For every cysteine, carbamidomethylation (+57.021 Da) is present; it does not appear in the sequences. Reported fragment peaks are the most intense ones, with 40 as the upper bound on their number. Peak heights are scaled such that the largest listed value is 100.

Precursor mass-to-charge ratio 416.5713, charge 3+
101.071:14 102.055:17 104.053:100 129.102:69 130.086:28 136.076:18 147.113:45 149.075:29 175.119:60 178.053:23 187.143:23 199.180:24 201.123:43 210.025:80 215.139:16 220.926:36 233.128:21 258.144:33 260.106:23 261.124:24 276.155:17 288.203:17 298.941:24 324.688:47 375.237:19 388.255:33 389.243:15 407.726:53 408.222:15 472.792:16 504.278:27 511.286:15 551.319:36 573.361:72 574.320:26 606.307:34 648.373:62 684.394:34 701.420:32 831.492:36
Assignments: immonium Q at 101.071, immonium E at 102.055, y1-H2O at 129.102, y1-NH3 at 130.086, immonium Y at 136.076, y1 at 147.113, y2-NH3 at 258.144, y5^2 at 324.688, y3 at 388.255, b5-H2O at 511.286, y4 at 551.319, y5 at 648.373
Leading candidate: VKAETAPYLQK (fairly high)
Intensity explained: 31%
Bonds covered: 4 of 10
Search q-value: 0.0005
Taxon: Pseudomonas aeruginosa

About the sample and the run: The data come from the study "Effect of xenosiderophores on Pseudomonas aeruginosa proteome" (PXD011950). The sample originates from Pseudomonas aeruginosa PAO1. Recorded for this sample: strain: PAO1; material: cell lysate; medium: iron-starvation medium. The peptides result from digestion with trypsin. Instrument: Q Exactive.